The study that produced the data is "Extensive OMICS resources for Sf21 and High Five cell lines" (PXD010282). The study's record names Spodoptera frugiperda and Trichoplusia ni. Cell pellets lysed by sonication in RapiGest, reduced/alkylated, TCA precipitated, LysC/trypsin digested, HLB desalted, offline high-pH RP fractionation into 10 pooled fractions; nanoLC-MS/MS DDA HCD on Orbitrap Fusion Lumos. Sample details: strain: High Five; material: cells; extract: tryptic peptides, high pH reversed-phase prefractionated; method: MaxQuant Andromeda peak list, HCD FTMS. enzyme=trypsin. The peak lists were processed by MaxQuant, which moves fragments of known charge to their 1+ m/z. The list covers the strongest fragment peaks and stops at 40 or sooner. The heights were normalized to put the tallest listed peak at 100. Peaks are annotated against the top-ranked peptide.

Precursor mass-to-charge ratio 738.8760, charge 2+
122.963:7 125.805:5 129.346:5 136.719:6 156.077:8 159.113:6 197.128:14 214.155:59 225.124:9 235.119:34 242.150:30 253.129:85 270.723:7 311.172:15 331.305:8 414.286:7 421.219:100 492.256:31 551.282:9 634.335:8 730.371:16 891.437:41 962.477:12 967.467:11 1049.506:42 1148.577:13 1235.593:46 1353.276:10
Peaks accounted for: 156.08 is y1+, 253.13 is y2+, 421.22 is y4+, 492.26 is y5+, 634.34 is y7+, 891.44 is y10+, 962.48 is y11+, 1049.51 is y12+, 1148.58 is y13+, 1235.59 is y14+, 242.15 is b2+, 235.12 is y2-H2O+, 225.12 is b2-NH3+, 311.17 is b3-H2O+, 967.47 is b11-H2O+, 214.16 is a2+, 730.37 is precursor-NH3++
Peptide call: QLSVSAGEAAAAPAPH
Posterior probability: 0.99
Mods: none
Elemental formula: C63H101N19O22
Error: +0.4 ppm
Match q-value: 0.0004
Source protein: Protein lingerer-like (LOC113503108, A0A7E5WKS7)
Measured neutral mass: 1475.737 Da
Peptide ends: one end was not made by the enzyme
Stretches of unproven order: Q1-L2, G7-A9, P13-A14